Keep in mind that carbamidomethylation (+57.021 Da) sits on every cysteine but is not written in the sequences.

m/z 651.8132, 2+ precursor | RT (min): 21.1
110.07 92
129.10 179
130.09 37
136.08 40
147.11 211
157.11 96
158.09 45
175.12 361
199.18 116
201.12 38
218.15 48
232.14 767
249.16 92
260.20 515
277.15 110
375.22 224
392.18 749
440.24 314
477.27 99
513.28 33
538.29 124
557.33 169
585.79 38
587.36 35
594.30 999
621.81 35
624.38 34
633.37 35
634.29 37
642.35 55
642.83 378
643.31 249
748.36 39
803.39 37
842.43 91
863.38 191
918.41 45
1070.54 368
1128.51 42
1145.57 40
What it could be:
  DLRDTFDQHR (0.99)
Mods: none | Calculated mass: 1301.6113 Da | Precursor mass error: +0.4 ppm | Bond coverage: 6 of 9 | Source protein: Uncharacterized protein (PSYICH_LOCUS2975, A0A9P0CKX7) | Position in protein: 164-173 | Precursor neutral mass: 1301.612 Da | Residues whose order the peaks leave open: L2-R3, T5-F6, Q8-H9
Fragment matches: 175.12 y1; 440.24 y3; 803.39 y6; 918.41 y7; 594.30 y9^2+; 748.36 b6; 863.38 b7; 1128.51 b9; 157.11 y1-18; 158.09 y1-17; 585.79 y9-17^2+; 201.12 a2; 110.07 Imm-H

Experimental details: The sample analysed here came from Psylliodes chrysocephalus. Conditions of this sample: material: whole body, adult females (pool of 4). Enzymatic digestion was performed using trypsin. Peptides were fragmented with HCD and the spectra were recorded on Q Exactive.